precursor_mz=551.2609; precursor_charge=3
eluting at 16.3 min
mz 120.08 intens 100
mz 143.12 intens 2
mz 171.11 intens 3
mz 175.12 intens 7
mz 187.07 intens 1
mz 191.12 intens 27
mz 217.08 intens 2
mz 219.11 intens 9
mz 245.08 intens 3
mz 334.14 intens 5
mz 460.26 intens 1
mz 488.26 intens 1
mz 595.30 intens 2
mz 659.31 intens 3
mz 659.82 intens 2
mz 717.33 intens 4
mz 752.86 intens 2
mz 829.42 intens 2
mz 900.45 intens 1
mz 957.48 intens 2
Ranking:
1. FADENTGAGLSERER (90%)
Mods: none
Formula: C67H106N22O27
Theoretical neutral mass: 1650.7598 Da
Precursor mass error: +0.7 ppm
Explained intensity: 99%
Bond coverage: 6 of 14
Assigned peaks:
* 120.08 = immonium F
* 143.12 = int. GL-CO
* 171.11 = int. GL
* 175.12 = y1
* 187.07 = int. AD
* 191.12 = a2
* 217.08 = int. SE
* 219.11 = b2
* 245.08 = int. DE
* 334.14 = b3
* 460.26 = y3
* 595.30 = y11 2+
* 659.31 = y5-NH3
* 659.82 = y12 2+
* 717.33 = y13 2+
* 752.86 = y14 2+
* 829.42 = y7-NH3
* 900.45 = y8-NH3
* 957.48 = y9-NH3

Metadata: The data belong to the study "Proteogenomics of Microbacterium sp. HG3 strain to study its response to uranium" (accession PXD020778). The material is from Microbacterium sp. Sample details: strain: HG3. The protease used was trypsin. For these measurements the instrument was Q Exactive HF.